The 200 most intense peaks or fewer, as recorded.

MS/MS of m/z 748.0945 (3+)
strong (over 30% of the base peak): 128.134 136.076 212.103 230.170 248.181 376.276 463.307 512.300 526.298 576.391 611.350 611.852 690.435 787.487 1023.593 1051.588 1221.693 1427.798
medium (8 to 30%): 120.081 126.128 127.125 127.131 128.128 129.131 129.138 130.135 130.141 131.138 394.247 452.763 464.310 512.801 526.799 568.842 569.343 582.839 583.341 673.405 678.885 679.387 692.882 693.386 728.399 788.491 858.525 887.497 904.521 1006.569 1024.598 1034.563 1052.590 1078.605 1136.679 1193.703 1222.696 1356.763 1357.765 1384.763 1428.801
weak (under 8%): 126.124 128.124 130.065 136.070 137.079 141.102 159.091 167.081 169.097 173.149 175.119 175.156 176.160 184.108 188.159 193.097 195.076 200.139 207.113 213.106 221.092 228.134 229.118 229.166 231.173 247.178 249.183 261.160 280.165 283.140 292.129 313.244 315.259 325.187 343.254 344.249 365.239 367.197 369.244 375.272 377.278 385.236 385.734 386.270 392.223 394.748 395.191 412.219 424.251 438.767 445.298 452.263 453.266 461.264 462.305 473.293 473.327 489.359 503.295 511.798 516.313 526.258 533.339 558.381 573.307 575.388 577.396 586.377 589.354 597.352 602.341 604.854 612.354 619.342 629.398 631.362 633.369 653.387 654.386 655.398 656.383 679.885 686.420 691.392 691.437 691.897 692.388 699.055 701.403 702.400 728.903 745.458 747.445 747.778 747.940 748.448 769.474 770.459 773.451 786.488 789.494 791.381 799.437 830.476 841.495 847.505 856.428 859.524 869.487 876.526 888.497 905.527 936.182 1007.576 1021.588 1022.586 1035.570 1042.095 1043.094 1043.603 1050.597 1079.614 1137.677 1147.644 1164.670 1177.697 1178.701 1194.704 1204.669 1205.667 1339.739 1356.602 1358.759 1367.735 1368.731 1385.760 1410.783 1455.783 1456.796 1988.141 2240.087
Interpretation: (+229.16)-RFLGSGGFIGYAPNLSK(+229.16) [99%]
Modifications: a TMT 6/10/11-plex tag on the N-terminus and a TMT 6/10/11-plex tag on K17; Elemental formula: C99[13C]8H166N24[15N]2O26; Precursor error: -2.6 ppm; Matched intensity: 82%; Protein match: Procollagen-lysine,2-oxoglutarate 5-dioxygenase 1 (PLOD1, Q02809); Organism: Homo sapiens
Annotated peaks: y1 +K(+229.16) at 376.276 | y2 +S at 463.307 | y3 +L at 576.391 | y4 +N at 690.435 | y5 +P at 787.487 | y5^2 at 394.247 | y6 +A at 858.525 | y7 +Y at 1021.588 | y8 +G at 1078.605 | b1 +(+229.16)-R at 386.270 | b2 +F at 533.339 | b6 at 847.505 | b6^2 at 424.251 | b7 +G at 904.521 | b7^2 at 452.763 | b8 +F at 1051.588 | b8^2 at 526.298 | b9 +I at 1164.670 | b9^2 at 582.839 | b10 +G at 1221.693 | b10^2 at 611.350 | b11 +Y at 1384.763 | b11^2 at 692.882 | b12 +A at 1455.783 | b12^2 at 728.399 | y2-H2O at 445.298 | y3-H2O at 558.381 | y4-NH3 at 673.405 | y5-H2O at 769.474 | y5-NH3 at 770.459 | y5-NH3^2 at 385.734 | y6-NH3 at 841.495 | b2-NH3 at 516.313 | b3-NH3 at 629.398 | b4-NH3 at 686.420 | b5-NH3 at 773.451 | b6-NH3 at 830.476 | b7-NH3 at 887.497 | b8-NH3 at 1034.563 | b9-NH3 at 1147.644 | b10-NH3 at 1204.669 | b10-H2O^2 at 602.341 | b11-NH3 at 1367.735 | a7 at 876.526 | a8 at 1023.593 | a9 at 1136.679 | a10 at 1193.703 | a11 at 1356.763 | a12 at 1427.798 | internal AP-CO at 141.102 | internal AP at 169.097 | internal PN-CO at 184.108 | internal GY-CO at 193.097 | internal NL-CO at 200.139 | internal PN at 212.103 | internal GY at 221.092 | internal NL at 228.134 | internal FL at 261.160 | internal APN at 283.140 | internal GYA at 292.129 | internal PNL at 325.187 | internal PNLS at 412.219 | imm. F at 120.081 | imm. Y at 136.076 | cleaved tag at 230.170 | reporter at 126.124 | reporter at 126.128 | reporter at 127.125 | reporter at 127.131 | reporter at 128.124 | reporter at 128.128 | reporter at 128.134 | reporter at 129.131 | reporter at 129.138 | reporter at 130.135 | reporter at 130.141 | reporter at 131.138 | imm. Y isotope at 137.079 | internal PN isotope at 213.106 | cleaved tag isotope at 231.173 | y1 isotope at 377.278 | y5^2 isotope at 394.748 | b7^2 isotope at 453.266 | y2 isotope at 464.310 | b8^2 isotope at 526.799 | y3 isotope at 577.396 | b9^2 isotope at 583.341 | b10^2 isotope at 611.852 | b10^2 2nd isotope at 612.354 | y4 isotope at 691.437 | b11^2 isotope at 693.386 | b12^2 isotope at 728.903 | y5 isotope at 788.491 | y5 2nd isotope at 789.494 | y6 isotope at 859.524 | b7-NH3 isotope at 888.497 | b7 isotope at 905.527 | y7 isotope at 1022.586 | a8 isotope at 1024.598 | b8-NH3 isotope at 1035.570 | b8 isotope at 1052.590 | y8 isotope at 1079.614 | a9 isotope at 1137.677 | a10 isotope at 1194.704 | b10-NH3 isotope at 1205.667 | b10 isotope at 1222.696 | a11 isotope at 1357.765 | a11 2nd isotope at 1358.759 | b11-NH3 isotope at 1368.731 | b11 isotope at 1385.760 | a12 isotope at 1428.801 | b12 isotope at 1456.796

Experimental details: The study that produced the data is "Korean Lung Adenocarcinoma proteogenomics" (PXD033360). The sample comes from Homo sapiens. Sample details: material: lung tissue; clinical group: never-smoker lung adenocarcinoma without EGFR or ALK alteration; extract: tryptic peptides, high-pH reversed-phase fraction, global proteome; fraction: 3. Enzyme used for proteolysis: trypsin. Note that the data were acquired on Q Exactive with HCD fragmentation.